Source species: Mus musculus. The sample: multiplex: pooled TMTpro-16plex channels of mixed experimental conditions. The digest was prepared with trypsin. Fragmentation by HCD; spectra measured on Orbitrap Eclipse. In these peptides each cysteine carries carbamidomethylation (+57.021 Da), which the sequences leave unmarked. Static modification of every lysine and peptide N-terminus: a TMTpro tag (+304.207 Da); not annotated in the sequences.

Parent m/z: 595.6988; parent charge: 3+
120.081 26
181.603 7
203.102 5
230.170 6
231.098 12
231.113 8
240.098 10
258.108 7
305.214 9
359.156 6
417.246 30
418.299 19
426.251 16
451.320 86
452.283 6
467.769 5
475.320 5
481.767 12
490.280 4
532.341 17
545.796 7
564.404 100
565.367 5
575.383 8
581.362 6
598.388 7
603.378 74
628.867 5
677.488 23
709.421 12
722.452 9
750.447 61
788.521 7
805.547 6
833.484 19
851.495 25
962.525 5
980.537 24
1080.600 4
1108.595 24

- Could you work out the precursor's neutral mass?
  That works out to 1784.075 Da: (m/z − 1.00728) × 3.

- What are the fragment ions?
  y1 (451.320) | y2 (564.404) | y3 (677.488) | y4 (805.547) | b1 (418.299) | b2 (475.320) | b3 (532.341) | b4 (603.378) | b5 (750.447) | b6 (851.495) | b7 (980.537) | b8 (1108.595) | y4-17 (788.521) | b6-18 (833.484) | b7-18 (962.525) | a4 (575.383) | a5 (722.452) | a8 (1080.600) | TE-28 internal (203.102) | TE internal (231.098) | EQ-18 internal (240.098) | EQ internal (258.108) | TEQ internal (359.156) | imm. F (120.081) | intact tag (305.214)

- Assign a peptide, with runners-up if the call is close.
  - IGGAFTEQILK [confident, 99%]